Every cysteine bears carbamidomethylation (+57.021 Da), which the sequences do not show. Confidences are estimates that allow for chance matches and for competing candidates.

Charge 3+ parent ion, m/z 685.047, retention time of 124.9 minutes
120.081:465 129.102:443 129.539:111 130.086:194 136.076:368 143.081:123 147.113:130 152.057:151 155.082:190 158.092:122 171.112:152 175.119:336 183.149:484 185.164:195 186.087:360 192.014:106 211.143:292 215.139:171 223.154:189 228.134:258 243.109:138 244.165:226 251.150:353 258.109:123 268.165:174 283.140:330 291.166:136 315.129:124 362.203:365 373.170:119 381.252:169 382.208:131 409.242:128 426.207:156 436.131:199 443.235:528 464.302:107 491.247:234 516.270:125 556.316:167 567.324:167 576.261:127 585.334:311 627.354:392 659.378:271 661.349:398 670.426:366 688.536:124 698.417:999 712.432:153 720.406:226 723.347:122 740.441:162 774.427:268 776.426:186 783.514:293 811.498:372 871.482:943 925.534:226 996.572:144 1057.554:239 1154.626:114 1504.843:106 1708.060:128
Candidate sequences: {"RVIESLINAGEPLGLEAGSK": "near certain"}
Elemental formula: C89H153N25O30 | Calculated mass: 2052.1215 Da | Matched intensity: 44% | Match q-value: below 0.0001 | Protein: Biosynthetic arginine decarboxylase (speA, B4F1A4) | Protein's organism: Proteus mirabilis | Precursor neutral mass: 2052.119 Da | Order not fixed by the main ion series: R1-S5, G10-E11, G14-L15, G18-S19
Peaks accounted for: 147.113 = y1, 291.166 = y3, 362.203 = y4, 491.247 = y5, 661.349 = y7, 774.427 = y8, 871.482 = y9, 1057.554 = y11, 585.334 = b5, 698.417 = b6, 811.498 = b7, 925.534 = b8, 996.572 = b9, 129.102 = y1-H2O, 130.086 = y1-NH3, 120.081 = b2-NH3 2+, 567.324 = b5-H2O, 670.426 = a6, 243.109 = internal NAG, 258.109 = internal AGE, 268.165 = internal PLG

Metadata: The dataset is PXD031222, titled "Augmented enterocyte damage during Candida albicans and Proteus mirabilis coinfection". Species listed for the study: Candida albicans and Proteus mirabilis HI4320. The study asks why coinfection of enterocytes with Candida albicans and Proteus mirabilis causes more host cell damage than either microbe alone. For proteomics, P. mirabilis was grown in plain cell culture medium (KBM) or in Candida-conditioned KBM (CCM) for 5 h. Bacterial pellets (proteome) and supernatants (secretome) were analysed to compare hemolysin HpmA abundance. Conditions of this sample: strain: HI4320; medium: KBM cell culture medium; treatment: none (unconditioned medium); time: 5 h. Proteins were subjected to digestion with trypsin. What were the spectra measured on? Q Exactive HF.